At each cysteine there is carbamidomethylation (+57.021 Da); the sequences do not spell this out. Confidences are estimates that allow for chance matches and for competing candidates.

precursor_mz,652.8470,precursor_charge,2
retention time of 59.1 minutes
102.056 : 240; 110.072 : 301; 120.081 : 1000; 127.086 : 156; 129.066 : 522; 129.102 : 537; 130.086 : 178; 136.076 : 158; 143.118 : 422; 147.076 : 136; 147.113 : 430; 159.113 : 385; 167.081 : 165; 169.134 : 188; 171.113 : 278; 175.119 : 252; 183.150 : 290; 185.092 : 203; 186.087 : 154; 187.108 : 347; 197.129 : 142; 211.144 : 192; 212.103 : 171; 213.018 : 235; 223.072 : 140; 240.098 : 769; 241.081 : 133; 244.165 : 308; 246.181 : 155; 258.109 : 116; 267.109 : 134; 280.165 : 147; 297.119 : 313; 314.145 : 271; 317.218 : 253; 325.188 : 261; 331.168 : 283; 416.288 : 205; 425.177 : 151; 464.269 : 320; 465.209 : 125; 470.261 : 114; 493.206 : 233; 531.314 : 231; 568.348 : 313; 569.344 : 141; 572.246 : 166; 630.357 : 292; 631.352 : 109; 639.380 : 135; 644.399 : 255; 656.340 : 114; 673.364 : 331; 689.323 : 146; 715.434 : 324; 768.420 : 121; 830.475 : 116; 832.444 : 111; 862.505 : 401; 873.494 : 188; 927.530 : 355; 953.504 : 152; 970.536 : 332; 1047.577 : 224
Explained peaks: 147.11 = y1, 246.18 = y2, 317.22 = y3, 416.29 = y4, 531.31 = y5, 644.40 = y6, 715.43 = y7, 862.51 = y8, 1047.58 = y10, 258.11 = b2, 129.10 = y1-H2O, 130.09 = y1-NH3, 240.10 = b2-H2O, 241.08 = b2-NH3, 297.12 = b3-H2O, 425.18 = b4-H2O, 572.25 = b5-H2O, 102.06 = a1, 314.15 = int QGQ, 120.08 = F immonium
Top candidate: EQGQFALDVAVK
Conf.: 0.99
Calculated monoisotopic mass: 1303.6772 Da
Matched intensity: 40%
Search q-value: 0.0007
Precursor neutral mass: 1303.679 Da

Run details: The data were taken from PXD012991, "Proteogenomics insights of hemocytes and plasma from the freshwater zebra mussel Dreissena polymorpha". This one is from Dreissena polymorpha. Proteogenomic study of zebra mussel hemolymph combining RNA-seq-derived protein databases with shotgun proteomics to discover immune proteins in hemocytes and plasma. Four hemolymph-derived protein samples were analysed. Proteolysis was carried out with trypsin. Instrument = Q Exactive.